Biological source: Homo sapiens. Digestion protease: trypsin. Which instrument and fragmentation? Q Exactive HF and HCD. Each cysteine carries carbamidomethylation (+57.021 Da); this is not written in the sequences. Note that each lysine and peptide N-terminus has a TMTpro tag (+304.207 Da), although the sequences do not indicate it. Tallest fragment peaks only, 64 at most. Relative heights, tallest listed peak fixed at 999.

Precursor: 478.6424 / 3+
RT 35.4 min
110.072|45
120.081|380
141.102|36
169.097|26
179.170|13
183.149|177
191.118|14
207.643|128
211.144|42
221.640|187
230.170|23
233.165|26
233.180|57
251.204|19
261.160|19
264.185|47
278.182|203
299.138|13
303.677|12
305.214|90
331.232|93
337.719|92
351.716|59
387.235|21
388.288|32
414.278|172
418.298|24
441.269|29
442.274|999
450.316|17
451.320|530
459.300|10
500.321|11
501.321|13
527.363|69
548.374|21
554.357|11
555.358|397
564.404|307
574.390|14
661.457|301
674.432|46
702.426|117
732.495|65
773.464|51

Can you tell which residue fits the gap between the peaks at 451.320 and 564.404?
Delta = 113.084; match: leucine or isoleucine (L/I) (residue mass 113.084).

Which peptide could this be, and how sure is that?
HLFAPLK
Confidence: very high, 99%

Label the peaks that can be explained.
110.072 [imm. H], 120.081 [imm. F], 141.102 [int. AP-28], 169.097 [int. AP], 183.149 [int. PL-28], 211.144 [int. PL], 221.640 [b1^2], 233.165 [int. LF-28], 261.160 [int. LF], 278.182 [b2^2], 305.214 [tag ion], 331.232 [y3^2], 351.716 [b3^2], 387.235 [b4^2], 414.278 [a1], 442.274 [b1], 451.320 [y1], 527.363 [a2], 555.358 [b2], 564.404 [y2], 661.457 [y3], 674.432 [a3], 702.426 [b3], 732.495 [y4], 773.464 [b4]

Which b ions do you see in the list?
b1, b2, b3 and b4.

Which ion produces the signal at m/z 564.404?
m/z: 564.404 | Ion: y2 | Description: the last 2 residues (LK), charge 1+

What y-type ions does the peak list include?
y1, y2, y3 and y4.

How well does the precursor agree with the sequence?
Taking 478.6423 as the calculated m/z, the error equals +0.2 ppm.